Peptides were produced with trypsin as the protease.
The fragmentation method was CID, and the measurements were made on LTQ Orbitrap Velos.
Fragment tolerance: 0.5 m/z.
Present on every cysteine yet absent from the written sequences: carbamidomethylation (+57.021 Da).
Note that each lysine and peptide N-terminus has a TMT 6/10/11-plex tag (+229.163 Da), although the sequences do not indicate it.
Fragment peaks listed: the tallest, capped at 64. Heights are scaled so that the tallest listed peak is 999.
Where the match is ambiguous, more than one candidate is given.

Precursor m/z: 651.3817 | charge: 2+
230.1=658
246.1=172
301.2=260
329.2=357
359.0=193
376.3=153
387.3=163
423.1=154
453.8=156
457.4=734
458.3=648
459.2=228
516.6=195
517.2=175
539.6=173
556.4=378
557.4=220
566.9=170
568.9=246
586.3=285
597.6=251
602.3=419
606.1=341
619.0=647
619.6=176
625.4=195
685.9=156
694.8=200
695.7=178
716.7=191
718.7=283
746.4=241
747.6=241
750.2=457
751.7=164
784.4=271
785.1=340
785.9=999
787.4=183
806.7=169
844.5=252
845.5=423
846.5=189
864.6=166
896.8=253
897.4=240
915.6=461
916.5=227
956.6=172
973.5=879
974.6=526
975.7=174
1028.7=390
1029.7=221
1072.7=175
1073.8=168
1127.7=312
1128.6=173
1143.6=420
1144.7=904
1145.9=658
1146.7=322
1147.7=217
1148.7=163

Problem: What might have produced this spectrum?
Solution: VQVCQALVR
Match confidence: secure, 99%

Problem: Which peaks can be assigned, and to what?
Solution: 973.5 -> y8+, 457.4 -> b2+, 458.3 -> y4+, 974.6 -> y8+ M+1, 915.6 -> b6+, 845.5 -> y7+, 1028.7 -> b7+, 556.4 -> b3+, 329.2 -> b1+, 1127.7 -> b8+, 586.3 -> y5+, 301.2 -> a1+, 844.5 -> b5+, 746.4 -> y6+, 897.4 -> b6-H2O+, 459.2 -> y4+ M+1, 916.5 -> b6+ M+1, 1029.7 -> b7+ M+1, 846.5 -> y7+ M+1, 1128.6 -> b8+ M+1, 956.6 -> y8-NH3+, 387.3 -> y3+